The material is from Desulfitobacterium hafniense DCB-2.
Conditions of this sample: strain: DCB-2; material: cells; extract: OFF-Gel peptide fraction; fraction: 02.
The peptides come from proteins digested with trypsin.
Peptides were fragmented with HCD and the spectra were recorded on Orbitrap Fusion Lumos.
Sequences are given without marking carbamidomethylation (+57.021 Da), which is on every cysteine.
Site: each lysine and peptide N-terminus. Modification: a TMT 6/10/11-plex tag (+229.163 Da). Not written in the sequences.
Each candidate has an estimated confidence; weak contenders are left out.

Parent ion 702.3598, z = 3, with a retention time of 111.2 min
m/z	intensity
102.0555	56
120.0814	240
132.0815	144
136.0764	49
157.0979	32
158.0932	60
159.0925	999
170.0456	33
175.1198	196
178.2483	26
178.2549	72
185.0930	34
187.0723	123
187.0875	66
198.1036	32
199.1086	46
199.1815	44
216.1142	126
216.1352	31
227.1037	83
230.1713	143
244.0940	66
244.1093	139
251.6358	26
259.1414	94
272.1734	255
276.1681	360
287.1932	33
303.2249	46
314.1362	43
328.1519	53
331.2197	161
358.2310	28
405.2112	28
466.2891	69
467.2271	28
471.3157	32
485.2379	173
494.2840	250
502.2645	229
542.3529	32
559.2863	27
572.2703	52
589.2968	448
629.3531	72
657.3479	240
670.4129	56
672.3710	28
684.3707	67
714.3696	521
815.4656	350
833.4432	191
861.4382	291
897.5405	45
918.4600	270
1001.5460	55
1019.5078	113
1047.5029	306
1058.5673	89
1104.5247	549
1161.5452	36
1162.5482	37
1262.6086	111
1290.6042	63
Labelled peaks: 175.1198 = y1, 276.1681 = y2, 405.2112 = y3, 502.2645 = y4, 251.6358 = y4++, 589.2968 = y5, 815.4656 = y7, 1001.5460 = y8, 1058.5673 = y9, 331.2197 = b1, 494.2840 = b2, 657.3479 = b3, 714.3696 = b4, 861.4382 = b5, 918.4600 = b6, 1047.5029 = b7, 1104.5247 = b8, 1290.6042 = b9, 158.0932 = y1-NH3, 259.1414 = y2-NH3, 485.2379 = y4-NH3, 572.2703 = y5-NH3, 684.3707 = y6-H2O, 303.2249 = a1, 466.2891 = a2, 629.3531 = a3, 833.4432 = a5, 1019.5078 = a7, 1262.6086 = a9, 157.0979 = internal-SP-CO, 185.0930 = internal-SP, 187.0723 = internal-GE, 199.1086 = internal-PE-CO, 216.1142 = internal-GW-CO, 227.1037 = internal-PE, 244.0940 = internal-GEG, 244.1093 = internal-GW, 314.1362 = internal-SPE, 328.1519 = internal-PET, 102.0555 = imm. E, 120.0814 = imm. F, 136.0764 = imm. Y, 159.0925 = imm. W, 230.1713 = intact tag
Peptide: TYYGFGEGWILSPETR
Match probability: 99%
Share of listed intensity explained: 88%
Bonds covered: 14 of 15
Taxon: Desulfitobacterium hafniense
Precursor neutral mass: 2104.058 Da
Order not fixed by the main ion series: none